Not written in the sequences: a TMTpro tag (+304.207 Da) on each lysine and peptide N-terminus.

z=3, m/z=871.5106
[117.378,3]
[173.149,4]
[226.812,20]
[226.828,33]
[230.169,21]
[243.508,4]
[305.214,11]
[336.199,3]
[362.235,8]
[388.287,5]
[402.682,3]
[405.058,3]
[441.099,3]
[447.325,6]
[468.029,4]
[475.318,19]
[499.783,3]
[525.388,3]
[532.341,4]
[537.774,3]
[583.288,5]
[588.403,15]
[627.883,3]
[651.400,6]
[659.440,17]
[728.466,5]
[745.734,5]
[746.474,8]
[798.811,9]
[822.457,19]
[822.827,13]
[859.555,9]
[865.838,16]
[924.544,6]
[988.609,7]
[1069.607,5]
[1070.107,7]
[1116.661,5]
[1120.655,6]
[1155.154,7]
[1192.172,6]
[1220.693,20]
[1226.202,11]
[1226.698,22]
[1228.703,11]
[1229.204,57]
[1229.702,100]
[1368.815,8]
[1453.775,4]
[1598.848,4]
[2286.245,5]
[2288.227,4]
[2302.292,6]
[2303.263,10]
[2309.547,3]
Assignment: GILASIEQQNKGNKAE
Probability correct: 0.99
Mods: only the fixed ones
Chemical formula: C95[13C]21H197N25[15N]6O35
Bonds covered: 13 of 15
Order not fixed by the main ion series: K14-E16
Labelled peaks: intact tag 305.214, b1 362.235, a2 447.325, b2 475.318, b3 588.403, y6 2+ 627.883, y3 651.400, b4 659.440, b5-H2O 728.466, b5 746.474, y5 822.457, b6 859.555, precursor-NH3 3+ 865.838, b12 2+ 924.544, b7 988.609, y14 2+ 1069.607, y14 2+ isotope 1070.107, b8 1116.661, b9-H2O 1226.698, y7 1368.815

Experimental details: Protease used: trypsin. Instrument | Orbitrap Fusion Lumos.